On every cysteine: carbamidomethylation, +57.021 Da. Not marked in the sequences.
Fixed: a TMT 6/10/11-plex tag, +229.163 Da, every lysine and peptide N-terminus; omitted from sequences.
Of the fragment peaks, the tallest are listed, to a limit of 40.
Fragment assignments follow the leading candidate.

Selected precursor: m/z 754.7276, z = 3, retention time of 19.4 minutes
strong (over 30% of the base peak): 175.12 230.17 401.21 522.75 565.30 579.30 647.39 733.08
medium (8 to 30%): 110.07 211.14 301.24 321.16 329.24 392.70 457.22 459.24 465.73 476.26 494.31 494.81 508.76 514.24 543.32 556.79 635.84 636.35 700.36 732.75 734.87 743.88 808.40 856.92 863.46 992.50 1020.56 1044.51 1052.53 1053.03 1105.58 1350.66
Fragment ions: Imm-H 110.07, y1+ 175.12, int(PI) 211.14, intact tag 230.17, y2-NH3+ 321.16, b4-NH3++ 392.70, b4++ 401.21, b5-NH3++ 457.22, b5++ 465.73, b6-NH3++ 514.24, b6++ 522.75, b7++ 579.30, b8++ 635.84, y5+ 647.39, b9++ 700.36, b10-H2O++ 734.87, b10++ 743.88, b11++ 808.40, b12++ 856.92, y7+ 863.46, y8+ 992.50, b6+ 1044.51, y9+ 1105.58
Ranked matches:
1. YRHDENILESEPIVYR, 99%
Mods: only the fixed ones
Calculated mass: 2261.1643 Da
Intensity explained: 59%
Cleavages seen: 10 of 15
Protein match: Enhancer of mRNA-decapping protein 3 (EDC3, Q5ZLS2)
Location: 242-257
Taxon: Gallus gallus
Precursor neutral mass: 2261.161 Da

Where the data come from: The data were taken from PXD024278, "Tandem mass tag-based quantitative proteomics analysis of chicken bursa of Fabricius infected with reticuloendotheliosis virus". Sample source (organism): Gallus gallus. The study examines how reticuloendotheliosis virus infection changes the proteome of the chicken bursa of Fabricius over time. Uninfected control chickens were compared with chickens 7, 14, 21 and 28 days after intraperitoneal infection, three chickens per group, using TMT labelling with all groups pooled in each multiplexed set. Experimental condition: strain: specific-pathogen-free chicken; material: bursa of Fabricius; fraction: 5. The protein sample was treated with trypsin for digestion. Acquisition: HCD on Q Exactive Plus.